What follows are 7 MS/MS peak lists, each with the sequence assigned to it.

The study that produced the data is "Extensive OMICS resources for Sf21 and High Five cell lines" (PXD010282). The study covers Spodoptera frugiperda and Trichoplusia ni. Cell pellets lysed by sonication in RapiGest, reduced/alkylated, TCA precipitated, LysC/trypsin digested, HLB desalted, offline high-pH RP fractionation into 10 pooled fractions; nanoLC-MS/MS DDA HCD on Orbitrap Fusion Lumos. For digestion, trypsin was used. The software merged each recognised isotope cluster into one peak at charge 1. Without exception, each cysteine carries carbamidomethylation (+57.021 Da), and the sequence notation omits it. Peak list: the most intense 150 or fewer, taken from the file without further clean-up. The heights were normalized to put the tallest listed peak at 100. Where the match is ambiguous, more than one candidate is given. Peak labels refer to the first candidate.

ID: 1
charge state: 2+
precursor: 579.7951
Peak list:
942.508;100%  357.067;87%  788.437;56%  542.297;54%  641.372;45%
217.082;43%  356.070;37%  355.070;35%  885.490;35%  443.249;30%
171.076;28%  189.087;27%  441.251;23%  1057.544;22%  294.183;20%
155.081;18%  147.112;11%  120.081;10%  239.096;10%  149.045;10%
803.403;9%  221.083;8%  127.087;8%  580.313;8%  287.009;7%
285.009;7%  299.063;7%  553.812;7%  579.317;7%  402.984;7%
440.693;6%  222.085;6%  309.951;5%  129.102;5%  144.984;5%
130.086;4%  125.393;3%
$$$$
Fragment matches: 147.112 -> y1 +K, 294.183 -> y2 +F, 441.251 -> y3 +F, 542.297 -> y4 +T, 641.372 -> y5 +V, 788.437 -> y6 +F, 885.490 -> y7 +P, 443.249 -> y7++, 942.508 -> y8 +G, 1057.544 -> y9 +D, 217.082 -> b2 +TD, 129.102 -> y1-H2O, 130.086 -> y1-NH3, 189.087 -> a2, 127.087 -> internal GP-CO, 155.081 -> internal GP, 120.081 -> imm F
Candidates, best first: {"TDGPFVTFFK": 0.99}
Mods: none
Precursor error: -0.1 ppm
Cleavages seen: 9 of 9
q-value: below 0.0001
Stretches of unproven order: none

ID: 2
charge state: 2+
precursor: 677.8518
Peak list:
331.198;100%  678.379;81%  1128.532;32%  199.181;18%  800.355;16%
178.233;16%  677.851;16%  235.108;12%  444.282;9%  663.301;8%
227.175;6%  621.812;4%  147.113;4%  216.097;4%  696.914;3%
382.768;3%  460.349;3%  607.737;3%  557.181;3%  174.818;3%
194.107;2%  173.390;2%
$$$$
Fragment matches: 147.113 -> y1 +K, 663.301 -> y6, 800.355 -> y7 +H, 1128.532 -> y10 +SQL, 227.175 -> b2 +II, 199.181 -> a2, 677.851 -> precursor++
Candidates, best first: {"IISQLHGSENEK": 0.90}
Mods: none
Precursor error: +0.2 ppm
Cleavages seen: 4 of 11
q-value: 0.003
Stretches of unproven order: S3-L5, G7-E11

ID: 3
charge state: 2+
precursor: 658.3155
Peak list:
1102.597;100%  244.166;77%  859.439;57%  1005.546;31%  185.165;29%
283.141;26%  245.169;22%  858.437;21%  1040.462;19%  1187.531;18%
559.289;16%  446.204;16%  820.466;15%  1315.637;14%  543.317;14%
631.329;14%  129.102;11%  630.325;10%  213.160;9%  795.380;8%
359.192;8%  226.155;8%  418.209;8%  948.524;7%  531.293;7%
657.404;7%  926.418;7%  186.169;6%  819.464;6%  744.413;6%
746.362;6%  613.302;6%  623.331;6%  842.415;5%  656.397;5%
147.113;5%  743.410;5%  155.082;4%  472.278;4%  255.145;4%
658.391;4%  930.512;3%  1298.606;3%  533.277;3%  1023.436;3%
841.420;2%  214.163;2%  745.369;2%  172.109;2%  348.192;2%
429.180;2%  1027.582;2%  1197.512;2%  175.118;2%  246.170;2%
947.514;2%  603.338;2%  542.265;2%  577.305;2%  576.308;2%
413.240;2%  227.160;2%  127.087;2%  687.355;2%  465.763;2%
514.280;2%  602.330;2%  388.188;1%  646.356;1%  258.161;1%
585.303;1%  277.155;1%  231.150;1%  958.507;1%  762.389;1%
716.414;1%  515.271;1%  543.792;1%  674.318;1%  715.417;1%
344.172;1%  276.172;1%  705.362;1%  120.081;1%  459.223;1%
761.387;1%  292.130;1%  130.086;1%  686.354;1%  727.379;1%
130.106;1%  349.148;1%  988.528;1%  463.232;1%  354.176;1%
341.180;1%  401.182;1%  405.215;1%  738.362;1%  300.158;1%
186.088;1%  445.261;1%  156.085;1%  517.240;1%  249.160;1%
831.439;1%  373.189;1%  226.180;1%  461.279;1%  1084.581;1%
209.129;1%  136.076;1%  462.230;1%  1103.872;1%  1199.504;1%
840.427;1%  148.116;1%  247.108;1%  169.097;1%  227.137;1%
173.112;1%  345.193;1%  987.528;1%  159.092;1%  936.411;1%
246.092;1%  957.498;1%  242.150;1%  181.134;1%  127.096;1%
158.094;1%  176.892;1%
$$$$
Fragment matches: 175.118 -> y1 +R, 623.331 -> y4 +YVW, 738.362 -> y5 +D, 795.380 -> y6 +G, 926.418 -> y7 +M, 1040.462 -> y8 +N, 1187.531 -> y9 +F, 276.172 -> b2 +KF, 158.094 -> y1-NH3, 344.172 -> y2-NH3, 1023.436 -> y8-NH3, 258.161 -> b2-H2O, 373.189 -> b3-NH3, 120.081 -> imm F, 136.076 -> imm Y, 159.092 -> imm W
Candidates, best first: {"KFNMGDYVWR": 0.90}
Mods: none
Precursor error: -1.1 ppm
Cleavages seen: 7 of 9
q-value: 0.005
Stretches of unproven order: Y7-W9

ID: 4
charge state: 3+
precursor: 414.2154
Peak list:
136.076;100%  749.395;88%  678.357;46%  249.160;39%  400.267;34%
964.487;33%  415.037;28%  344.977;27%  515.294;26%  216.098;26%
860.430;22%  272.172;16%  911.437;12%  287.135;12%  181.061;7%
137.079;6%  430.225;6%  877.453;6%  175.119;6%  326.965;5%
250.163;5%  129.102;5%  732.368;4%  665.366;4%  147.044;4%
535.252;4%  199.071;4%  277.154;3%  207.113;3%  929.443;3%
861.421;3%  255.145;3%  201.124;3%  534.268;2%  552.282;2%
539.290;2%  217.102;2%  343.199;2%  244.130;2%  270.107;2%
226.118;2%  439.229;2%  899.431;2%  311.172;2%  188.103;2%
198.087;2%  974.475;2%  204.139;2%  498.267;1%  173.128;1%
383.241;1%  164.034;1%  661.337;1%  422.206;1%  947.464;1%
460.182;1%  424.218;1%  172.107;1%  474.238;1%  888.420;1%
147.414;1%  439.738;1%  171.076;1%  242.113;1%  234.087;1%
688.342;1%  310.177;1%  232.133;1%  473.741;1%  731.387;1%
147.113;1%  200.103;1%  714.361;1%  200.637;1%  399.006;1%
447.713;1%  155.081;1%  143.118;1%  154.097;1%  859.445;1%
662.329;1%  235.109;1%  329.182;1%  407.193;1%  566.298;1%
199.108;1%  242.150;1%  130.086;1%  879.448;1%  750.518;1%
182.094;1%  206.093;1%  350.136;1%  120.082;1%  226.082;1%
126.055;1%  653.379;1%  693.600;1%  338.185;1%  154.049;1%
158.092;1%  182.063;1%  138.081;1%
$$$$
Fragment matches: 175.119 -> y1 +R, 272.172 -> y2 +P, 400.267 -> y3 +K, 200.637 -> y3++, 515.294 -> y4 +D, 678.357 -> y5 +Y, 749.395 -> y6 +A, 877.453 -> y7 +Q, 439.229 -> y7++, 964.487 -> y8 +S, 539.290 -> y9++ +I, 277.154 -> b2 +YI, 158.092 -> y1-NH3, 255.145 -> y2-NH3, 383.241 -> y3-NH3, 498.267 -> y4-NH3, 661.337 -> y5-NH3, 731.387 -> y6-H2O, 732.368 -> y6-NH3, 859.445 -> y7-H2O, 860.430 -> y7-NH3, 430.225 -> y7-H2O++, 947.464 -> y8-NH3, 473.741 -> y8-H2O++, 474.238 -> b4-H2O, 249.160 -> a2, 172.107 -> internal QA-CO, 173.128 -> internal IS-CO, 188.103 -> internal SQ-CO, 198.087 -> internal SQ-H2O, 200.103 -> internal QA, 201.124 -> internal IS, 207.113 -> internal AY-CO, 216.098 -> internal SQ, 235.109 -> internal AY, 244.130 -> internal DK, 287.135 -> internal SQA, 311.172 -> internal ISQ-H2O, 329.182 -> internal ISQ, 350.136 -> internal AYD, 407.193 -> internal YDK, 136.076 -> imm Y, 137.079 -> imm Y iso1, 138.081 -> imm Y iso2, 217.102 -> internal SQ iso1, 250.163 -> a2 iso1
Candidates, best first: {"YISQAYDKPR": 0.99}
Mods: none
Precursor error: -0.3 ppm
Cleavages seen: 9 of 9
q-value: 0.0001
Stretches of unproven order: none

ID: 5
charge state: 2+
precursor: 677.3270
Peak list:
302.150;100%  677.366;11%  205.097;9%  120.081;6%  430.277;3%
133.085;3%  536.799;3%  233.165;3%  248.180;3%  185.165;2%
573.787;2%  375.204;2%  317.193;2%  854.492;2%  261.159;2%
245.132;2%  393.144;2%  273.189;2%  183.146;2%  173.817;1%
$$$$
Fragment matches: 205.097 -> y1 +W, 302.150 -> y2 +P, 261.159 -> b2 +FL, 375.204 -> b3 +N, 233.165 -> a2, 120.081 -> imm F
Candidates, best first: {"FLNYDGTQLPW": 0.90}
Mods: none
Precursor error: -0.5 ppm
Cleavages seen: 4 of 10
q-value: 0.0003
Stretches of unproven order: F1-L2, Y4-L9

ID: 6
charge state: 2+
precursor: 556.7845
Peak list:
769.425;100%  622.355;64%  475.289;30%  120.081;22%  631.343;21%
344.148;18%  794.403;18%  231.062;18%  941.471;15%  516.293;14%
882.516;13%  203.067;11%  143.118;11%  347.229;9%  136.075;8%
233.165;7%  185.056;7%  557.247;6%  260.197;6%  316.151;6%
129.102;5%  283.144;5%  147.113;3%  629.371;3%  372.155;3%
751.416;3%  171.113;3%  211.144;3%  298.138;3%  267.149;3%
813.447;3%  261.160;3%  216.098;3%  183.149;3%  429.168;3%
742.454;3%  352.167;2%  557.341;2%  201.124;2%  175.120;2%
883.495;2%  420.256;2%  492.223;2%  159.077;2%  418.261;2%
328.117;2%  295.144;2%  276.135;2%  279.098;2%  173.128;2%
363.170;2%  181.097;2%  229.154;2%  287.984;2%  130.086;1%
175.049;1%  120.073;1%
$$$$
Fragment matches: 147.113 -> y1 +K, 260.197 -> y2 +L, 347.229 -> y3 +S, 418.261 -> y4 +A, 475.289 -> y5 +G, 622.355 -> y6 +F, 769.425 -> y7 +F, 882.516 -> y8 +I, 231.062 -> b2 +DD, 344.148 -> b3 +I, 129.102 -> y1-H2O, 130.086 -> y1-NH3, 751.416 -> y7-H2O, 203.067 -> a2, 316.151 -> a3, 159.077 -> internal AS, 173.128 -> internal SL-CO, 201.124 -> internal SL, 216.098 -> internal GAS, 233.165 -> internal IF-CO, 261.160 -> internal IF, 267.149 -> internal FF-CO, 276.135 -> internal FGA, 295.144 -> internal FF, 352.167 -> internal FFG, 120.081 -> imm F
Candidates, best first: {"DDIFFGASLK": 0.99}
Mods: none
Precursor error: -0.5 ppm
Cleavages seen: 8 of 9
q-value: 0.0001
Stretches of unproven order: none

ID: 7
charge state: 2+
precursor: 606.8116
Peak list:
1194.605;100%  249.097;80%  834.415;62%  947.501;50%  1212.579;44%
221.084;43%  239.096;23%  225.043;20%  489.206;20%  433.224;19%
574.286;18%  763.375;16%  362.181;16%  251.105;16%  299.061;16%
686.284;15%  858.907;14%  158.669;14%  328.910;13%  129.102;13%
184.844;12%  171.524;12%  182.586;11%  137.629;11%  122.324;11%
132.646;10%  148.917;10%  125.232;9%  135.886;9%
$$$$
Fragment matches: 763.375 -> y6, 834.415 -> y7 +A, 947.501 -> y8 +L, 129.102 -> y1-H2O, 249.097 -> b2-NH3, 362.181 -> b3-NH3, 433.224 -> b4-NH3
Candidates, best first: {"QHLALQCSQK": 0.90}
Mods: only the fixed ones
Precursor error: +0.5 ppm
Cleavages seen: 3 of 9
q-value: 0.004
Stretches of unproven order: Q1-H2, L5-K10